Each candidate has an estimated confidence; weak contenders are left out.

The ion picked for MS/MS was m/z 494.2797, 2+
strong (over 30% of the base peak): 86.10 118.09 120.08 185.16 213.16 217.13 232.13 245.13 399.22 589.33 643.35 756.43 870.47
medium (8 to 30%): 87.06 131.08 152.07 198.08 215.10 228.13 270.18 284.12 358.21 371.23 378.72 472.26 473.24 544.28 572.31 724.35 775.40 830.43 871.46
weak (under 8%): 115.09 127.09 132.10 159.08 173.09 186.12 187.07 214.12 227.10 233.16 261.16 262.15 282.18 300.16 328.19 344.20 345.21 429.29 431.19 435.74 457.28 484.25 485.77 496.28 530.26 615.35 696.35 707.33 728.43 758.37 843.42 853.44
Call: VIGEPFLNV [very strong]
Chemical formula: C47H74N10O13
Share of listed intensity explained: 83%
Cleavages seen: 7 of 8
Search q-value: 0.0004
Neutral mass: 986.545 Da
Labelled peaks:
- 118.09: y(1) +V
- 232.13: y(2) +N
- 345.21: y(3) +L
- 589.33: y(5) +PF
- 775.40: y(7) +GE
- 213.16: b(2) +VI
- 270.18: b(3) +G
- 399.22: b(4) +E
- 496.28: b(5) +P
- 643.35: b(6) +F
- 756.43: b(7) +L
- 870.47: b(8) +N
- 214.12: y(2)-H2O
- 215.10: y(2)-NH3
- 328.19: y(3)-NH3
- 572.31: y(5)-NH3
- 758.37: y(7)-NH3
- 871.46: y(8)-NH3
- 853.44: b(8)-NH3
- 185.16: a(2)
- 371.23: a(4)
- 615.35: a(6)
- 728.43: a(7)
- 485.77: precursor-NH3(2+)
- 159.08: internal-GE-CO
- 187.07: internal-GE
- 217.13: internal-PF-CO
- 227.10: internal-EP
- 228.13: internal-LN
- 233.16: internal-FL-CO
- 245.13: internal-PF
- 261.16: internal-FL
- 284.12: internal-GEP
- 300.16: internal-IGE
- 358.21: internal-PFL
- 431.19: internal-GEPF
- 472.26: internal-PFLN
- 86.10: imm(L/I)
- 87.06: imm(N)
- 120.08: imm(F)

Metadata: Sample source (organism): Homo sapiens. The sample: run type: fraction series; strain: SK-N-MC expressing HLA-A*02:01; material: cells; health: Ewing sarcoma; treatment: interferon gamma; dose: 100 IU/mL; time: 24 h; extract: HLA class I peptides (bb7.2 immunoprecipitation); fraction: 8. Which protease was used? None; the peptides were measured undigested. Acquired on Orbitrap Fusion with HCD.